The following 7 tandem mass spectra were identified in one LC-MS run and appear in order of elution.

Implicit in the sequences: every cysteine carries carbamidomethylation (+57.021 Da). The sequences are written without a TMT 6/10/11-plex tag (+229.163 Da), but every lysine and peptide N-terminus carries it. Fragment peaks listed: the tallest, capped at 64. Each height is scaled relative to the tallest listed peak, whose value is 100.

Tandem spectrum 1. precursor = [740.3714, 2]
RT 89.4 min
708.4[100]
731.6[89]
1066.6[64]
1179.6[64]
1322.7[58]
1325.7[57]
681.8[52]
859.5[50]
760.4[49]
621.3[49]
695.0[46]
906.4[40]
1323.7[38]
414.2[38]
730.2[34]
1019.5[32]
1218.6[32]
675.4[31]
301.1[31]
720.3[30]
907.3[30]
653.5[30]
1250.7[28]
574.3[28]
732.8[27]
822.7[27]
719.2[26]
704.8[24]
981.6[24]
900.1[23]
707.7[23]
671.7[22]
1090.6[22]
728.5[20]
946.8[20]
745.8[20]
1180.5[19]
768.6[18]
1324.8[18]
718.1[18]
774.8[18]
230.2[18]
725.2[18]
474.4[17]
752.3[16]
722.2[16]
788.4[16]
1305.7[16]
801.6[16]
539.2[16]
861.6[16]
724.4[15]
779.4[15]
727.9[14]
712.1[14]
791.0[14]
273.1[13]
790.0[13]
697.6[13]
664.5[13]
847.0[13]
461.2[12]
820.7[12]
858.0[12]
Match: ALCWVCAQSR
Assignment confidence: high, 99%
Backbone bonds with an ion: 9 of 9
Measured neutral mass: 1478.728 Da
Ion assignments:
301.1 → b1
414.2 → b2
461.2 → y4
574.3 → b3
621.3 → y5
720.3 → y6
731.6 → prec-H2O(2+)
760.4 → b4
859.5 → b5
906.4 → y7
907.3 → y7 isotope
1019.5 → b6
1066.6 → y8
1090.6 → b7
1179.6 → y9
1180.5 → y9 isotope
1218.6 → b8
1305.7 → b9

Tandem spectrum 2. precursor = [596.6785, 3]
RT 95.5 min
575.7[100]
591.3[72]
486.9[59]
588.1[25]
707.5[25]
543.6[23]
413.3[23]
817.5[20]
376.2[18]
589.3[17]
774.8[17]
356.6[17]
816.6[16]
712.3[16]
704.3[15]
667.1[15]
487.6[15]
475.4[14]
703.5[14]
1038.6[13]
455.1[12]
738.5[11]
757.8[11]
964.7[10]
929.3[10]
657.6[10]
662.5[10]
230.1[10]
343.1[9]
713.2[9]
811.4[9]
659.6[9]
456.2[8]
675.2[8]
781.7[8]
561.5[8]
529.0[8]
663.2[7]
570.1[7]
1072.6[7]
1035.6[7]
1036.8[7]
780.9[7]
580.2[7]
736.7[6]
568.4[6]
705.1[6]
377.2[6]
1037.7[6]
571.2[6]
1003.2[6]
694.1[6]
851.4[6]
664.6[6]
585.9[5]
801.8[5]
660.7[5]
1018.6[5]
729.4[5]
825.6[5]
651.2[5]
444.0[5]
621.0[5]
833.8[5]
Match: TIMHLM[Oxidation]INNVK
Assignment confidence: high, 99%
Backbone bonds with an ion: 8 of 10
Measured neutral mass: 1787.014 Da
Ion assignments:
376.2 → y1
377.2 → y1 isotope
413.3 → b5(2+)
475.4 → y2
486.9 → b6(2+) or y10(3+)
543.6 → b7(2+)
575.7 → b3
657.6 → b9(2+)
703.5 → y4
712.3 → b4
713.2 → b4 isotope
729.4 → y10(2+)
816.6 → y5
825.6 → b5

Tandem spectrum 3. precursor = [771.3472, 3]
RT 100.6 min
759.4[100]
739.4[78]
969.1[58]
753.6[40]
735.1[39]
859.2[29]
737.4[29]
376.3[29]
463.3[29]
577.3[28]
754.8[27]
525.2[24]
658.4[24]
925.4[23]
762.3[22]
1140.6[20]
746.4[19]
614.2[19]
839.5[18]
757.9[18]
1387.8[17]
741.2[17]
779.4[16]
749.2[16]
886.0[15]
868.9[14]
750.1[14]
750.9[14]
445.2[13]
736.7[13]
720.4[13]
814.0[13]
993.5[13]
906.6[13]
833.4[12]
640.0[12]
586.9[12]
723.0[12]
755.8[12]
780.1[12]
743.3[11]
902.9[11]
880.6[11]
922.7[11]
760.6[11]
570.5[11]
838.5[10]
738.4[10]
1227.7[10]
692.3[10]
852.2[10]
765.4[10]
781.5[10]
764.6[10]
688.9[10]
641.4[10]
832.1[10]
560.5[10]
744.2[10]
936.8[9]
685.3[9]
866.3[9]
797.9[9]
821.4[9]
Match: AWCVSCFSCSTCNSK
Assignment confidence: high, 99%
Backbone bonds with an ion: 10 of 14
Measured neutral mass: 2311.020 Da
Ion assignments:
376.3 → y1
463.3 → y2
577.3 → y3
586.9 → y8(2+)
614.2 → b8(2+)
685.3 → b9-H2O(2+)
720.4 → y4-NH3
737.4 → y4
738.4 → y4 isotope
746.4 → b4
765.4 → prec-H2O(3+)
779.4 → b11-H2O(2+)
821.4 → y5-NH3
833.4 → b5 or y12(2+)
838.5 → y5
925.4 → y6
969.1 → b14(2+)
993.5 → b6
1140.6 → b7
1227.7 → b8

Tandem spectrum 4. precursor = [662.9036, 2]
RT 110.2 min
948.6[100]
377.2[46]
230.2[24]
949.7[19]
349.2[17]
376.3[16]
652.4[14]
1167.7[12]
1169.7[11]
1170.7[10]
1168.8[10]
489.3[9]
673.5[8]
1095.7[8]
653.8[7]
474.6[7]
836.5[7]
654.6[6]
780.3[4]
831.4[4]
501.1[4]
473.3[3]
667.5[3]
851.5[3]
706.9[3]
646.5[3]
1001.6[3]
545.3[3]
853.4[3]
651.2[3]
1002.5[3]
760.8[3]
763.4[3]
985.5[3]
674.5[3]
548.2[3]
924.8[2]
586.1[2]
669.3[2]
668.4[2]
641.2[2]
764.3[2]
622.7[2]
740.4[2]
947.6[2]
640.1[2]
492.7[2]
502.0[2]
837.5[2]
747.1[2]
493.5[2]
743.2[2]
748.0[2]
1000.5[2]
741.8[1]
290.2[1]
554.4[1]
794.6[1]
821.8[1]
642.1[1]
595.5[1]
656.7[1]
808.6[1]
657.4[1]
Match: FPAQYLK
Assignment confidence: high, 99%
Backbone bonds with an ion: 6 of 6
Measured neutral mass: 1323.793 Da
Ion assignments:
349.2 → a1
376.3 → y1
377.2 → b1
489.3 → y2
545.3 → b3
652.4 → y3
673.5 → b4
674.5 → b4 isotope
763.4 → y4-NH3
836.5 → b5
837.5 → b5 isotope
851.5 → y5
948.6 → y6

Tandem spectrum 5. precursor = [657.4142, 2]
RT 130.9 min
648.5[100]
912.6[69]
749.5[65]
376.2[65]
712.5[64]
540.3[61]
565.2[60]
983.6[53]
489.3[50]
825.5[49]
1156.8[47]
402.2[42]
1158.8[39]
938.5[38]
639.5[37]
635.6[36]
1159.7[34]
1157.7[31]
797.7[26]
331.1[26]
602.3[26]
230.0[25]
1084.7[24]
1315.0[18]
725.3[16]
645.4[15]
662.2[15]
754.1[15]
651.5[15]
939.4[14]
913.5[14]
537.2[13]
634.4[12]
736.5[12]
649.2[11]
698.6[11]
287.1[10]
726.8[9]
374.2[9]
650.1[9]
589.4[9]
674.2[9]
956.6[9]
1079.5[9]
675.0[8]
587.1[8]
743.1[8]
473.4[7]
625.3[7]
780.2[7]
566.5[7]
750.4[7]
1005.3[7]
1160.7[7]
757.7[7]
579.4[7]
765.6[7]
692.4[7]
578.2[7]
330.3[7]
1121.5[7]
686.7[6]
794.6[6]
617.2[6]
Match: TAYFLLK
Assignment confidence: high, 99%
Backbone bonds with an ion: 6 of 6
Measured neutral mass: 1312.814 Da
Ion assignments:
331.1 → b1
374.2 → a2
376.2 → y1
402.2 → b2
489.3 → y2
537.2 → a3
565.2 → b3
602.3 → y3
648.5 → prec-H2O(2+)
712.5 → b4
749.5 → y4
750.4 → y4 isotope
825.5 → b5
912.6 → y5
913.5 → y5 isotope
938.5 → b6
939.4 → b6 isotope
983.6 → y6

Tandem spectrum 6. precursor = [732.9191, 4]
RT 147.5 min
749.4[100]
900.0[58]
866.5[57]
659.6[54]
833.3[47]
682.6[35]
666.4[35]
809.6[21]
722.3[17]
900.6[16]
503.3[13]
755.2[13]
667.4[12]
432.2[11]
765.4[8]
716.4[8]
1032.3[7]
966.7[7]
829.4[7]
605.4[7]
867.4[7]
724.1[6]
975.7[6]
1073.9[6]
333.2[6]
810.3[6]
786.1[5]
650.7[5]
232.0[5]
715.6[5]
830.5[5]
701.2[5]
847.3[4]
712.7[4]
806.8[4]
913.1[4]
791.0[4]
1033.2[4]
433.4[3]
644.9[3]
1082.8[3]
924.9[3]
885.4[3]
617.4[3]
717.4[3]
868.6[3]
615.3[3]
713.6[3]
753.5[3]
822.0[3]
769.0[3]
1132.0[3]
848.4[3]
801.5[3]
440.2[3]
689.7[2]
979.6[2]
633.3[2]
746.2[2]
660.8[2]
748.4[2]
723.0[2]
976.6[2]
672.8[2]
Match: STATISGLKPGVDYTITVYAVTGR
Assignment confidence: fairly high, 90%
Backbone bonds with an ion: 9 of 23
Measured neutral mass: 2927.647 Da
Ion assignments:
333.2 → y3
432.2 → y4
433.4 → y4 isotope
503.3 → y5
659.6 → b9(2+)
666.4 → y6
667.4 → y6 isotope
748.4 → y7-NH3
765.4 → y7
786.1 → b12(2+)
866.5 → y8
867.4 → y8 isotope
975.7 → b15(2+)
979.6 → y9

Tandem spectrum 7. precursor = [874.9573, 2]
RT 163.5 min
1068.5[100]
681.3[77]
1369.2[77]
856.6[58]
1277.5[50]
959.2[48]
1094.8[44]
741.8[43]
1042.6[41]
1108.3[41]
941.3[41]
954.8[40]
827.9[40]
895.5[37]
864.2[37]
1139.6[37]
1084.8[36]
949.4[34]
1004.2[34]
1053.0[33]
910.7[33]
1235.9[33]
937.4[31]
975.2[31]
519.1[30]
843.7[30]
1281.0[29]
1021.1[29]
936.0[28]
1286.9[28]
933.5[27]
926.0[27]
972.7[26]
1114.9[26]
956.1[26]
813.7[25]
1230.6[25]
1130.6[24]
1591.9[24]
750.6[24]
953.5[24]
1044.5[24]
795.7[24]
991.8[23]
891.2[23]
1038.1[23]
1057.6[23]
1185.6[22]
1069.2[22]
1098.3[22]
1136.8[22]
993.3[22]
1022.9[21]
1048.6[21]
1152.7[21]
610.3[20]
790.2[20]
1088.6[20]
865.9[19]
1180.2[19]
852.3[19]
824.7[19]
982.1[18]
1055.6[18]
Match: SAMGMFVDAFSK
Assignment confidence: high, 99%
Backbone bonds with an ion: 6 of 11
Measured neutral mass: 1747.900 Da
Ion assignments:
519.1 → b3
610.3 → y3
681.3 → y4
865.9 → prec-H2O(2+)
895.5 → y6
953.5 → b7
1042.6 → y7
1068.5 → b8
1139.6 → b9
1230.6 → y9

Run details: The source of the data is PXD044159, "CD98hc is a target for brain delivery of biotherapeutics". The sample material stems from Homo sapiens. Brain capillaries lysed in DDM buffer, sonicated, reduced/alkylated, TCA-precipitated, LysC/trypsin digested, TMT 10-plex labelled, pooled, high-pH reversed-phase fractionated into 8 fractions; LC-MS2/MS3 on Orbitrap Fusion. The proteins were cleaved with trypsin. Spectra were acquired by CID fragmentation; the instrument was Orbitrap Fusion. Expect fragment mass errors of up to 0.5 m/z.